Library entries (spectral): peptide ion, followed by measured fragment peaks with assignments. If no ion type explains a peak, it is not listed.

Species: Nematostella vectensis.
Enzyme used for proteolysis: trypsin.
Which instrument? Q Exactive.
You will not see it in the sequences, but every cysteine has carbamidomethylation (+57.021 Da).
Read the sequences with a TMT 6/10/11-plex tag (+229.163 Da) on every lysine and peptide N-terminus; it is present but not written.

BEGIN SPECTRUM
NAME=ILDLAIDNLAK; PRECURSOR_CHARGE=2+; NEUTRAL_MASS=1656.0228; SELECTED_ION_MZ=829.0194
(229.118, 3) (int(LD))
(230.169, 100) (intact tag)
(300.154, 3) (int(DLA))
(315.258, 28) (a1)
(343.253, 45) (b1)
(376.275, 37) (y1)
(413.238, 3) (int(LDLA))
(428.342, 2) (a2)
(447.312, 24) (y2)
(456.337, 15) (b2)
(560.395, 7) (y3)
(571.363, 63) (b3)
(674.438, 25) (y4)
(684.447, 16) (b4)
(755.483, 21) (b5)
(789.464, 12) (y5)
(868.567, 6) (b6)
(902.548, 8) (y6)
(973.585, 8) (y7)
(983.595, 11) (b7)
(1086.669, 9) (y8)
(1097.638, 5) (b8)
(1201.696, 4) (y9)
(1210.720, 3) (b9)
(1314.777, 4) (y10)
END SPECTRUM
Assignment confidence: 99%